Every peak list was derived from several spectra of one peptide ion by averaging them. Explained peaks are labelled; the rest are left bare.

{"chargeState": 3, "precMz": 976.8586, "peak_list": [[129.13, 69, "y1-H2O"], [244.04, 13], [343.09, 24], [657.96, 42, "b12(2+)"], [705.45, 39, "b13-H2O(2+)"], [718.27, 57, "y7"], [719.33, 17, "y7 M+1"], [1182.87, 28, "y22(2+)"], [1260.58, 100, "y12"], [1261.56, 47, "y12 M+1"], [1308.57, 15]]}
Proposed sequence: ALNEHHVLLEGTLLKPNMVTPGSDSKK
Assignment confidence: 0.60

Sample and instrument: The sample was obtained from Zea mays. The fragmentation method was HCD. Fragment tolerance: 0.5 m/z.